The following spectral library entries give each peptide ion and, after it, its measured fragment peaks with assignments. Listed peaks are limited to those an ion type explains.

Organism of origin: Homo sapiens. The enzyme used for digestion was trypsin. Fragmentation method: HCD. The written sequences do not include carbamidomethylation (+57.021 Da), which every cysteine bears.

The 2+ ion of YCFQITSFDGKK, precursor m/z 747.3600
101.07:12 [immonium Q]
120.08:80 [immonium F]
129.10:94 [y1-H2O]
130.09:14 [y1-NH3]
133.04:13 [immonium C(cam)]
136.08:100 [immonium Y]
147.11:19 [y1]
296.11:14 [a2]
301.15:5 [DGK internal]
324.10:40 [b2]
332.23:18 [y3]
350.13:5 [SFD internal]
436.17:12 [CFQ internal]
447.26:10 [y4]
471.17:6 [b3]
594.32:10 [y5]
681.36:15 [y6]
782.40:27 [y7]
895.49:18 [y8]
1006.52:12 [y9-NH3]
1170.62:16 [y10]
Match confidence: 99%